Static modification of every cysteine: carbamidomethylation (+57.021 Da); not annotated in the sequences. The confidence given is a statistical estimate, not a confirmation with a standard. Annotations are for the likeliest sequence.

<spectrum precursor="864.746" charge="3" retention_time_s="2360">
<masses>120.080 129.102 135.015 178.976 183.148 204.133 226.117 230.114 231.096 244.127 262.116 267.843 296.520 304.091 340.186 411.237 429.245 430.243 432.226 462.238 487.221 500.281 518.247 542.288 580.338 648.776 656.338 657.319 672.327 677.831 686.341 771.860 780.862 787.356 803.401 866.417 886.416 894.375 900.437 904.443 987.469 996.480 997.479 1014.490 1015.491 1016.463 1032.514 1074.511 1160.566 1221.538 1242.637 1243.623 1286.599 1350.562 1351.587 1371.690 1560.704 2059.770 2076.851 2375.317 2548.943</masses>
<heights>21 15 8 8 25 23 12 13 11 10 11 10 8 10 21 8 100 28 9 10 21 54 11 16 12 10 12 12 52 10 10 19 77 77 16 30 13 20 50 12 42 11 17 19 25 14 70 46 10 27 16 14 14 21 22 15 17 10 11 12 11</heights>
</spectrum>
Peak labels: 204.133 is y2+, 429.245 is y4+, 500.281 is y5+, 672.327 is y7+, 787.356 is y8+, 900.437 is y9+, 987.469 is y10+, 1074.511 is y11+, 1221.538 is y12+, 1350.562 is y13+, 1560.704 is y15+, 780.862 is y15++, 542.288 is b5+, 656.338 is b6+, 803.401 is b7+, 904.443 is b8+, 1032.514 is b9+, 1242.637 is b11+, 1371.690 is b12+, 686.341 is b12++, 129.102 is y1-H2O+, 771.860 is y15-H2O++, 886.416 is y17-H2O++, 1014.490 is b9-H2O+, 1015.491 is b9-NH3+, 677.831 is b12-NH3++, 226.117 is int(QP), 230.114 is int(TQ), 262.116 is int(NF), 340.186 is int(PLE), 487.221 is int(PLEM(+15.99)), 120.080 is imm(F)
Assignment: GKENLNFTQPLEM(+15.99)SSLDGDAPQGK (almost certain)
PTMs: oxidation on M13
Calculated monoisotopic mass: 2591.2173 Da
Share of listed intensity explained: 71%
Cleavages seen: 15 of 23
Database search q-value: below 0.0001
Source protein: Nuclear pore complex protein 14 (npp-14, Q17602)
Organism: Caenorhabditis elegans
Observed mass: 2591.216 Da
Residues whose order the peaks leave open: G1-L5, P10-L11, G18-D19, P21-Q22, G23-K24

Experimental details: Taxon: Caenorhabditis elegans. The sample: material: embryos; treatment: heat stress (26 °C); extract: GFP-Trap immunoprecipitation. The enzyme used for digestion was trypsin. The measurements used Orbitrap Exploris 480 as the mass spectrometer and HCD for fragmentation.